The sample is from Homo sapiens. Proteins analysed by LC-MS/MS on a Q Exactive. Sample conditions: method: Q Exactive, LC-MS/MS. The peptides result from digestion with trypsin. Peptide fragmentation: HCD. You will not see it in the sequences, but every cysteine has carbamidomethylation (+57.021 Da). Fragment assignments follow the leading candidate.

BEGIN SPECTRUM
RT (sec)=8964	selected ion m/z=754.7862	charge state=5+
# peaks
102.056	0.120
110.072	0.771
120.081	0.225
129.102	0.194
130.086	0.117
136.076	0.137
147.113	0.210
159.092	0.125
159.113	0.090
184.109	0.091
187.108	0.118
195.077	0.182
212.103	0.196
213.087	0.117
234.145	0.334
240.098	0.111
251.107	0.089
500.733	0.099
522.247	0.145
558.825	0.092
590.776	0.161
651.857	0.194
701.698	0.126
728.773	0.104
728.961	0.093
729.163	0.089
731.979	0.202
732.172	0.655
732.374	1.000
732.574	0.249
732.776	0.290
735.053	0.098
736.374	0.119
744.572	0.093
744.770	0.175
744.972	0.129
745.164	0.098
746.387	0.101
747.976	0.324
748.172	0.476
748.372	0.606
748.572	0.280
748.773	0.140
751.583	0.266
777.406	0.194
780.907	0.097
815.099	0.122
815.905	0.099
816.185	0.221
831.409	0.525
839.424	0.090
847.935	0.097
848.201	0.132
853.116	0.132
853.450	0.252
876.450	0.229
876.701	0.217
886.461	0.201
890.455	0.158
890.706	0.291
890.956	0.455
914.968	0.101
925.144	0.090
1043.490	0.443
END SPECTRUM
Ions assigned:
147.113	y1
234.145	y2
831.409	y7
1043.490	y9
522.247	y9 2+
590.776	y10 2+
701.698	y19 3+
777.406	y21 3+
815.099	y22 3+
853.116	y23 3+
731.979	y33 5+
212.103	b2
129.102	y1-H2O
130.086	y1-NH3
195.077	b2-NH3
184.109	a2
102.056	imm E
110.072	imm H
120.081	imm F
853.450	y23 3+ isotope
Peptide call: NPGNQGRQFDVNLQVPDRAVLGTIHPDPEIEESK, probability 0.90
Chemical formula: C162H257N49O55 | Precursor error: +3.4 ppm | Source protein: Transport and Golgi organization protein 1 homolog (MIA3, Q5JRA6) | Position in protein: 746-779 | Protein's organism: Homo sapiens | Residues whose order the peaks leave open: G3-V11, Q14-V15, P16-I24, P26-D27, P28-E32